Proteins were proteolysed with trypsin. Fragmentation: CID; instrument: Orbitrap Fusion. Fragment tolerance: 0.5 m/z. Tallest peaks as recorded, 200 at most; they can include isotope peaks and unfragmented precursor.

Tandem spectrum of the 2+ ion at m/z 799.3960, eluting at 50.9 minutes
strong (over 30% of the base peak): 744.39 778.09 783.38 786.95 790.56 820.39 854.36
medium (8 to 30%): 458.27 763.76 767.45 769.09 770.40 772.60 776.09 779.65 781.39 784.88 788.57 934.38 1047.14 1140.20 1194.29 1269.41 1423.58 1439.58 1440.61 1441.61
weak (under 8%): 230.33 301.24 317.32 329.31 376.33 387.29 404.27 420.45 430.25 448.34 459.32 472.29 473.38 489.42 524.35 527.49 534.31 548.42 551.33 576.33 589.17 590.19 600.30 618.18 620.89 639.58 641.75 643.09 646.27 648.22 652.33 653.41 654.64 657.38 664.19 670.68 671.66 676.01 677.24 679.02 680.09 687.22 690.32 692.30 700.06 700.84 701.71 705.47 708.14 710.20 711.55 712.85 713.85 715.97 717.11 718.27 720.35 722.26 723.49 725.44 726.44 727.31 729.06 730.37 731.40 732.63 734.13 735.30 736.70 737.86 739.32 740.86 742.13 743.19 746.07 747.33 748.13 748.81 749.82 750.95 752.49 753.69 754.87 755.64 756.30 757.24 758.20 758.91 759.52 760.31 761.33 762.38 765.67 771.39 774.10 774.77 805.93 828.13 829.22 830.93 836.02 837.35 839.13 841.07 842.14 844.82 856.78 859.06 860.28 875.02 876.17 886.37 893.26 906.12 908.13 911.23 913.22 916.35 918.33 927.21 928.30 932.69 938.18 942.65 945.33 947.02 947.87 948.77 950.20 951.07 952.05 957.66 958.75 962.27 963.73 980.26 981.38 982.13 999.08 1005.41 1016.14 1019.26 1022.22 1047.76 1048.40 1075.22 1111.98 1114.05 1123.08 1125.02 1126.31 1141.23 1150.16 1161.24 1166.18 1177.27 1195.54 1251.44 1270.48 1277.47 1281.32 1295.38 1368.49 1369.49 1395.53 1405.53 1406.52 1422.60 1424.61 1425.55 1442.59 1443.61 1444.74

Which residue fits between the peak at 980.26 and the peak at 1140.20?
The gap amounts to 159.94; the matching residue is cysteine (C) with carbamidomethylation at residue mass 160.03.

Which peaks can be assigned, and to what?
a1 301.24 | y3 404.27 | a2 430.25 | b2 458.27 | b2 isotope 459.32 | y4 551.33 | a3 590.19 | b3 618.18 | y5 664.19 | y6-H2O 760.31 | y6-NH3 761.33 | y6-NH3 isotope 762.38 | y6 778.09 | parent-H2O++ 790.56 | b5 820.39 | y7 893.26 | b6 934.38 | y8-H2O 962.27 | y8 980.26 | y8 isotope 981.38 | b7 1047.14 | y9 1140.20 | y9 isotope 1141.23 | b8 1194.29 | y10-H2O 1251.44 | y10 1269.41 | y10 isotope 1270.48 | b9 1295.38 | b10 1423.58 | b10 isotope 1424.61

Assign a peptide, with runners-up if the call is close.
{"[TMT6plex]-VEC[Carbamidomethyl]SDNLFTQR": "near certain"}

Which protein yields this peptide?
Mannan-binding lectin serine protease 1 (MASP1, P48740), residues 183 to 193.

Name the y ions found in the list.
y3, y4, y5, y6, y7, y8, y9 and y10.

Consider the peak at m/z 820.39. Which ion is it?
The peak at m/z 820.39 is assigned to b5, which represents the first 5 residues (VECSD), charge 1+.